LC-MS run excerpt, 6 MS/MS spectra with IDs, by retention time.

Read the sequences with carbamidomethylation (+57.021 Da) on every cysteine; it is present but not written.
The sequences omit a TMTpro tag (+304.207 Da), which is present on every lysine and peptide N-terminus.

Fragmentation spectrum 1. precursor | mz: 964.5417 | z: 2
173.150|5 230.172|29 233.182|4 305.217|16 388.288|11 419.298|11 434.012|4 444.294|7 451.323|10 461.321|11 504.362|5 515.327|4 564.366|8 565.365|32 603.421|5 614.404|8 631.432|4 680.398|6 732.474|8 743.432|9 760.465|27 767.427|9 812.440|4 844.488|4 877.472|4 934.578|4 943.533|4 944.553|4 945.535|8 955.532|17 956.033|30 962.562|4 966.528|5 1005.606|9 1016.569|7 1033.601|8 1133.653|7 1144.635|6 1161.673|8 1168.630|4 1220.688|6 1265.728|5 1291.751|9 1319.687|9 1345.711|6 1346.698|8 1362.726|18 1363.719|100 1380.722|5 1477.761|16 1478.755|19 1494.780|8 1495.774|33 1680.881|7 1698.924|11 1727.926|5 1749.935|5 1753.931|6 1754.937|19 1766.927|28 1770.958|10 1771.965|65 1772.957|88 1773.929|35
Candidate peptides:
#1 RAVETTAQSDNK [almost certain, 99%]
Explained intensity: 47%
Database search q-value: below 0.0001
Fragment assignments: cleaved tag = 305.217, y1 = 451.323, b1 = 461.321, a2 = 504.362, b2-NH3 = 515.327, y2 = 565.365, a3 = 603.421, b3-NH3 = 614.404, b3 = 631.432, y3 = 680.398, a4 = 732.474, b4-NH3 = 743.432, b4 = 760.465, y4 = 767.427, b5-NH3 = 844.488, y5-H2O = 877.472, b6-H2O = 944.553, b6-NH3 = 945.535, precursor-H2O²⁺ = 955.532, precursor-NH3²⁺ = 956.033, b6 = 962.562, y6 = 966.528, a7 = 1005.606, b7-NH3 = 1016.569, b7 = 1033.601, b8-NH3 = 1144.635, b8 = 1161.673, y8 = 1168.630, b10-H2O = 1345.711, b10-NH3 = 1346.698, b10 = 1363.719, b11 = 1477.761, b11 iso1 = 1478.755

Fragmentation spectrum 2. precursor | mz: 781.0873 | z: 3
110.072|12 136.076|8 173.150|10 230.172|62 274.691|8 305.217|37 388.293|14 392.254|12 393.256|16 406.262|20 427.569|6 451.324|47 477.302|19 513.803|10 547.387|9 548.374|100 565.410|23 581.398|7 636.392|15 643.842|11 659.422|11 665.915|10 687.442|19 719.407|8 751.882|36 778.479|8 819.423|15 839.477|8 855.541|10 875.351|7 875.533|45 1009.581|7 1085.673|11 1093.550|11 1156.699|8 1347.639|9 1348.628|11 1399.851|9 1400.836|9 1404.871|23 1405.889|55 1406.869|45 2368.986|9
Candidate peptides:
#1 KCEMETDYQPK [almost certain, 99%]
Explained intensity: 32%
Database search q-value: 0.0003
Fragment assignments: imm(Y) = 136.076, y2²⁺ = 274.691, cleaved tag = 305.217, y1 = 451.324, b3²⁺ = 513.803, y2 = 548.374, b5²⁺ = 643.842, b7²⁺ = 751.882, b3-NH3 = 1009.581
Probably mixed in: TAPLPAAGQK, 2+, precursor 781.48. Ions: b2 = 477.302, b4 = 687.442, y5 = 778.479, y6 = 875.533, y8 = 1085.673, y9 = 1156.699

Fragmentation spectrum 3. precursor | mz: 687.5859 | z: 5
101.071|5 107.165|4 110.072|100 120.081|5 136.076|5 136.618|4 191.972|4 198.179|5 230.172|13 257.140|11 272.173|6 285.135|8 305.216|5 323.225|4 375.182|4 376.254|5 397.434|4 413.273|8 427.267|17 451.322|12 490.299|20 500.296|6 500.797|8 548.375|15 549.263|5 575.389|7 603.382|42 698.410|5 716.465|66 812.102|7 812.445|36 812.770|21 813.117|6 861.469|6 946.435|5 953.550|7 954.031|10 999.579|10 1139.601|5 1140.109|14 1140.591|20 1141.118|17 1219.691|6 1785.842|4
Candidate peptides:
#1 ANLLHFPSAQEEDKERPDVTPK [highly likely, 90%]
Explained intensity: 57%
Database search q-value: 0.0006
Fragment assignments: imm(Q) = 101.071, imm(H) = 110.072, imm(F) = 120.081, internal-HF-CO = 257.140, internal-HF = 285.135, cleaved tag = 305.216, b1 = 376.254, b5²⁺ = 427.267, y1 = 451.322, b2 = 490.299, b6²⁺ = 500.797, y2 = 548.375, a3 = 575.389, b3 = 603.382, b4 = 716.465

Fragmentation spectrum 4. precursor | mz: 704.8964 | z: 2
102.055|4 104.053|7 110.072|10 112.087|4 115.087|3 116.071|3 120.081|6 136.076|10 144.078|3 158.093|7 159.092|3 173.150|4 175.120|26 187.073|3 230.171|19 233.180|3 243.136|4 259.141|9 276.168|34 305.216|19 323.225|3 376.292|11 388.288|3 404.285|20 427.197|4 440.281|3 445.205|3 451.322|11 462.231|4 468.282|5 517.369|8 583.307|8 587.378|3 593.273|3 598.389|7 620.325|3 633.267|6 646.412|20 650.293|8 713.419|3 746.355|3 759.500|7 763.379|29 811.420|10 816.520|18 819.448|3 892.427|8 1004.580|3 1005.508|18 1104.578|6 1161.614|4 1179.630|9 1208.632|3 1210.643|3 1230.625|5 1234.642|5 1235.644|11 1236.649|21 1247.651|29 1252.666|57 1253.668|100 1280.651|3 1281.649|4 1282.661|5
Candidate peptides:
#1 VLELGMGETR [almost certain, 99%]
Explained intensity: 41%
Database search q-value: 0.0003
Fragment assignments: imm(E) = 102.055, imm(M) = 104.053, imm(R-NH3) = 112.087, y1-NH3 = 158.093, y1 = 175.120, y2-NH3 = 259.141, y2 = 276.168, cleaved tag = 305.216, a1 = 376.292, b1 = 404.285, y4-NH3 = 445.205, y4 = 462.231, b2 = 517.369, y5 = 593.273, y6-NH3 = 633.267, b3 = 646.412, y6 = 650.293, y7-NH3 = 746.355, b4 = 759.500, y7 = 763.379, b5 = 816.520, y8 = 892.427, b7 = 1004.580, y9 = 1005.508

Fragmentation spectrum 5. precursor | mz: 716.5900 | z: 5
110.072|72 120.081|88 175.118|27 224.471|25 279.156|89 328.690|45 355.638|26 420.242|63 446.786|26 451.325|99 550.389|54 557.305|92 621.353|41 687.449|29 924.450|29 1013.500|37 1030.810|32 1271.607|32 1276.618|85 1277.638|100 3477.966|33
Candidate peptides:
#1 DHVFIYFTDHGATGILVFPNDDLHVK [highly likely, 90%]
Explained intensity: 62%
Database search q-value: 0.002
Fragment assignments: imm(H) = 110.072, imm(F) = 120.081, b2²⁺ = 279.156, b3²⁺ = 328.690, b1 = 420.242, y1 = 451.325, y2 = 550.389, b2 = 557.305, y8²⁺ = 621.353, y3 = 687.449, b14-H2O²⁺ = 924.450

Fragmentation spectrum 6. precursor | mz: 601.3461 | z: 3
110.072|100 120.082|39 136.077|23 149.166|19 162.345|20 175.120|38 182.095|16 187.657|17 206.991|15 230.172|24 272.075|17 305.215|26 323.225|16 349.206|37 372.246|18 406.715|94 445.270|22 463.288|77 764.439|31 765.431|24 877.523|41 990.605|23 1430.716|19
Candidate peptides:
#1 ASPHDILETIFVR [almost certain, 99%]
Explained intensity: 67%
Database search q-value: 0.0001
Fragment assignments: imm(H) = 110.072, imm(F) = 120.082, y1 = 175.120, cleaved tag = 305.215, b4²⁺ = 349.206, b5²⁺ = 406.715, b2 = 463.288, y6 = 764.439, y7 = 877.523, y8 = 990.605

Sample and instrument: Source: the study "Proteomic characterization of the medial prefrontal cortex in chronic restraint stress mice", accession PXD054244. Origin (species): Mus musculus. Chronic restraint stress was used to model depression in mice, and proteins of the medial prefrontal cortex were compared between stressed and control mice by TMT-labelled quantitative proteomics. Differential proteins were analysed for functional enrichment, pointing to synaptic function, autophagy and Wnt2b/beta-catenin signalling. Conditions of this sample: material: medial prefrontal cortex. Protein digestion was performed with trypsin. Recorded on Orbitrap Fusion Lumos.